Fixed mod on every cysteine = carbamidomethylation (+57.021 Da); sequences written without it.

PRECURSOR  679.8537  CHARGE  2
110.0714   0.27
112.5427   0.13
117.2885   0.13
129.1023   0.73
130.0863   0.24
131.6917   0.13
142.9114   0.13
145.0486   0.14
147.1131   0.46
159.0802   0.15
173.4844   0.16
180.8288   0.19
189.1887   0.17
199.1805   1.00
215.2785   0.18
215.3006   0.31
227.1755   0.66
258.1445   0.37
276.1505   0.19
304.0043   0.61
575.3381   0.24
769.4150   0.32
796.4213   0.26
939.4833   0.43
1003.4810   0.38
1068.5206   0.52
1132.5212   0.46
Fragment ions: y_1 147.11; y_2 276.15; y_5 575.34; y_7 769.42; y_9 1003.48; y_10 1132.52; b_2 227.18; y_1-H2O 129.10; y_1-NH3 130.09; y_2-H2O 258.14; y_9-CH4SO 939.48; y_10-CH4SO 1068.52; a_2 199.18; immonium H 110.07
Call: ILESM(+15.99)GHSIVEK
P(correct): 99%
Mods: oxidation on M5 | Molecular formula: C58H99N15O20S | Monoisotopic mass: 1357.6912 Da | Error: +1.2 ppm | Bonds covered: 6 of 11 | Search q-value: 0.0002 | Measured neutral mass: 1357.693 Da

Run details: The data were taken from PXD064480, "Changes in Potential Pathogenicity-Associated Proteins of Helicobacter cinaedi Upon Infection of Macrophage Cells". The sample under study is from Helicobacter cinaedi CCUG 18818 = ATCC BAA-847. The sample: strain: ATCC BAA-847. enzyme=trypsin. The instrument used was Q Exactive HF.